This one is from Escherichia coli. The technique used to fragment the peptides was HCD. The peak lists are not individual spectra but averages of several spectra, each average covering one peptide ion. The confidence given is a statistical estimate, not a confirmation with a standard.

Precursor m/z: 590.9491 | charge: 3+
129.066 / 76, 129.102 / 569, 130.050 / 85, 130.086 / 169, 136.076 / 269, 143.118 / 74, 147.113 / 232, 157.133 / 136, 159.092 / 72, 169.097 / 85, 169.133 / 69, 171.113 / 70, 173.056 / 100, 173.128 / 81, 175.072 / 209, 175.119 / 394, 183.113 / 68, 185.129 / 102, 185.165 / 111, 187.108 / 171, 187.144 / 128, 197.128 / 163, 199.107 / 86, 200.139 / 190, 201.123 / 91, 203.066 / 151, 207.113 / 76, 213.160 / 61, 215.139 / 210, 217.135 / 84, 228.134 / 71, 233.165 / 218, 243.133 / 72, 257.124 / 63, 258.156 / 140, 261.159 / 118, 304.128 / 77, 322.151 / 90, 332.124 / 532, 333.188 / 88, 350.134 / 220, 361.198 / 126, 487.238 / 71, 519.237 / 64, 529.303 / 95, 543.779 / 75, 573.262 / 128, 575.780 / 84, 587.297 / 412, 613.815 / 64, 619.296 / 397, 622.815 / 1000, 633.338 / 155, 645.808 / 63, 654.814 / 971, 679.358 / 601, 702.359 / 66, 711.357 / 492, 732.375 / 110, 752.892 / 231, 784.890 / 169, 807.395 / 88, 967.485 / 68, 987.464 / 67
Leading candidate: DSFLASLTEAEREM[+15.9949]R (confidence 99%)
Modified residues: oxidation on M14; Chemical formula: C73H119N21O28S; Share of listed intensity explained: 55%; Order not shown by the fragments: D1-S2, T8-E13
Identified fragments:
mz,ion
175.072,a2
175.119,y1
203.066,b2
258.156,y2-CH4SO
322.151,y2
332.124,b3-H2O
350.134,b3
487.238,y8-CH4SO^2+
519.237,y8^2+
543.779,y9-CH4SO^2+
575.780,y9^2+
587.297,y10-CH4SO^2+
619.296,y10^2+
622.815,y11-CH4SO^2+
645.808,y11-H2O^2+
654.814,y11^2+
679.358,y12-CH4SO^2+
711.357,y12^2+
752.892,y13-CH4SO^2+
784.890,y13^2+